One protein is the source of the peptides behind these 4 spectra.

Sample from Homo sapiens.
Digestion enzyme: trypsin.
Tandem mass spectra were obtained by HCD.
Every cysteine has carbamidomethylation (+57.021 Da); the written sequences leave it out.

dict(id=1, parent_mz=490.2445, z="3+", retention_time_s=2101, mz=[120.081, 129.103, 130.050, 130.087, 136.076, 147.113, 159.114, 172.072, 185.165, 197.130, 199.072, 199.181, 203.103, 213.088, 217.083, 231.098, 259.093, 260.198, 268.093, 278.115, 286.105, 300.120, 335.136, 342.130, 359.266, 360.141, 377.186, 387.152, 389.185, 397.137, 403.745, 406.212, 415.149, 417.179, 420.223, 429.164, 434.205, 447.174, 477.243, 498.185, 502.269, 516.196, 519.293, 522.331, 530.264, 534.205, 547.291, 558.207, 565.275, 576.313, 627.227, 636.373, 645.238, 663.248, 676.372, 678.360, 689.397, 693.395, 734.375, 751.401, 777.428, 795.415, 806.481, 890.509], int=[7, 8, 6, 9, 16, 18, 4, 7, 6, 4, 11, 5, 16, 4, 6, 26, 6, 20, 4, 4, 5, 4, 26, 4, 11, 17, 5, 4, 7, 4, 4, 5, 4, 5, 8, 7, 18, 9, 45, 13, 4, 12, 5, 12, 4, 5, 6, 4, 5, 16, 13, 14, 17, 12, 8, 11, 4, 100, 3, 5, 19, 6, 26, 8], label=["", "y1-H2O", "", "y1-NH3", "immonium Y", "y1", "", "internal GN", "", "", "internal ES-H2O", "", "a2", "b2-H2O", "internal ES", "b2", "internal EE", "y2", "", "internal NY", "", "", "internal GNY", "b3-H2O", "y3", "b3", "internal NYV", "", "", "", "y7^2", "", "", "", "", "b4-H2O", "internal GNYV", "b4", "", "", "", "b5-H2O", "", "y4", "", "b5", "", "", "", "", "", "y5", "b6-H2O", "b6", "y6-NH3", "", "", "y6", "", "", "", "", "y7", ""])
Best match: TEESSELGNYVIK (0.99)

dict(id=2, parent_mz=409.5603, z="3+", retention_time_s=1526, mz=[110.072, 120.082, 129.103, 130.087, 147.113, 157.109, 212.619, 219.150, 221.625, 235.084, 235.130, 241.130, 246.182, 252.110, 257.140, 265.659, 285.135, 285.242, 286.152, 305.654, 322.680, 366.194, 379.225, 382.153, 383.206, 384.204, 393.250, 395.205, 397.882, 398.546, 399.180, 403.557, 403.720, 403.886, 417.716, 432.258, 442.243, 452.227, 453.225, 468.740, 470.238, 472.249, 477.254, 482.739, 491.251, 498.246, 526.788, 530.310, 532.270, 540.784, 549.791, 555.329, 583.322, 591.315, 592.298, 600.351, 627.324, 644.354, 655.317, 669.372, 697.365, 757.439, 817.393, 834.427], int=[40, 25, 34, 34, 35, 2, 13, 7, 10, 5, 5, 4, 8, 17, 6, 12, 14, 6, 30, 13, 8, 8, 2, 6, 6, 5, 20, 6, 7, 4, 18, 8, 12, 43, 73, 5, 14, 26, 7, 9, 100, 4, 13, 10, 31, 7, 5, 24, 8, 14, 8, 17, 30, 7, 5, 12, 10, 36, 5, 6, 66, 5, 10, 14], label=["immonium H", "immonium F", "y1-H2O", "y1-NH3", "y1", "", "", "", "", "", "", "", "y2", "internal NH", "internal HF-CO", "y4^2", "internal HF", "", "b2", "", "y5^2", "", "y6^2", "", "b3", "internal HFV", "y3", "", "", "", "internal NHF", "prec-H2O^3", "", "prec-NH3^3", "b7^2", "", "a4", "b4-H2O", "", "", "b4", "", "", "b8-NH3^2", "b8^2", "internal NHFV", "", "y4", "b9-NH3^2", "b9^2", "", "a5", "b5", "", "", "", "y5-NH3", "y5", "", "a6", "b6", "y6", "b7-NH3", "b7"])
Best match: REPSINHFVK (0.99)

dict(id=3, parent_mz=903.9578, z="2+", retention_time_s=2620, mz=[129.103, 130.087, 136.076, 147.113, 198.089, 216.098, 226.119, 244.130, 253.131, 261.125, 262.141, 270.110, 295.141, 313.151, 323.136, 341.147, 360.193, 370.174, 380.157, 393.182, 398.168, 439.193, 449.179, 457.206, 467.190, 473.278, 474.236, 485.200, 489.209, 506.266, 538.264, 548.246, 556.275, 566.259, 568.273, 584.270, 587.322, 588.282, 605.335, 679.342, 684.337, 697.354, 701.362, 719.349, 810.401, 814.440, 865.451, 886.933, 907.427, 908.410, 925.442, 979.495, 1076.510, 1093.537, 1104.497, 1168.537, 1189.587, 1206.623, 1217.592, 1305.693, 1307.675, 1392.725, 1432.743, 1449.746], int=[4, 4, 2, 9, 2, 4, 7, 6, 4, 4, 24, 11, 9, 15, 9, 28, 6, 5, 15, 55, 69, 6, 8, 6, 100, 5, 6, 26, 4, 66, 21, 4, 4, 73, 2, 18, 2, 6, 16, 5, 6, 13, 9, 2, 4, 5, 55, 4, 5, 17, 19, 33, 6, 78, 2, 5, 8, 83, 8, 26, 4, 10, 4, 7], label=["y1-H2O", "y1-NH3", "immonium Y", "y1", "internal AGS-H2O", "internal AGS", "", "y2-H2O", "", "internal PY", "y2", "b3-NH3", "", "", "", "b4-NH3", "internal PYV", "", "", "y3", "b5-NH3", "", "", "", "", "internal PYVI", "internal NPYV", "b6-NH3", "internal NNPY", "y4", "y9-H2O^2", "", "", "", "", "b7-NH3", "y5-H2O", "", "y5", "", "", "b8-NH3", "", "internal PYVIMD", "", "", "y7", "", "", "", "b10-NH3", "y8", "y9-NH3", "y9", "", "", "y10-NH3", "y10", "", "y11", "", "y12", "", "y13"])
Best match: QGTAGSVINNPYVIMDK (0.99)

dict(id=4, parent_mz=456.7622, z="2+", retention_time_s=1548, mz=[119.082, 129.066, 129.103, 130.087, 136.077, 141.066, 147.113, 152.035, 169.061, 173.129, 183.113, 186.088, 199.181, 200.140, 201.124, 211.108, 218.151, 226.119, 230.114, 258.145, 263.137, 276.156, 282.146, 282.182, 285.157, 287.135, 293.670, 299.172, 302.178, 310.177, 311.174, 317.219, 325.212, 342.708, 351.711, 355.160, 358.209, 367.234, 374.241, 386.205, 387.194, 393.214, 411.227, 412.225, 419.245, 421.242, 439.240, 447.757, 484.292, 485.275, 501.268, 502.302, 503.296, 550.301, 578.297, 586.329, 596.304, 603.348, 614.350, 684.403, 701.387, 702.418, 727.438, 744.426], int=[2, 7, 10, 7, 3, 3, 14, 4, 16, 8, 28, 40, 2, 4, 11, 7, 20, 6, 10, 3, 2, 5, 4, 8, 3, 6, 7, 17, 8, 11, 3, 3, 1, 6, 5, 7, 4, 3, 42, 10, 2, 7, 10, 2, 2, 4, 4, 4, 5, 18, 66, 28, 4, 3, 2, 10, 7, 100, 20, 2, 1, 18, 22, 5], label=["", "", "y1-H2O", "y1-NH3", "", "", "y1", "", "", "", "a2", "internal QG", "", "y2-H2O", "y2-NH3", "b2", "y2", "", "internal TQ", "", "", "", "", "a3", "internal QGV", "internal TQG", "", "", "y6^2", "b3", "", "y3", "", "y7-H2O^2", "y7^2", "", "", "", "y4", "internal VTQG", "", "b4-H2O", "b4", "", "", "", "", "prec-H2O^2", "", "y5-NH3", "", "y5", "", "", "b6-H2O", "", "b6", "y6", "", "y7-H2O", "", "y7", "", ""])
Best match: (pyro)-QVVTQGVAK (0.99)

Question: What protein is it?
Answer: YEATS domain-containing protein 2 (YEATS2, Q9ULM3).

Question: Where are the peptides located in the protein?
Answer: REPSINHFVK (243-252), QGTAGSVINNPYVIMDK (488-504), QVVTQGVAK (691-699), TEESSELGNYVIK (1131-1143).

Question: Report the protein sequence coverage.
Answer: They account for 49 of the protein's 1422 residues (3%).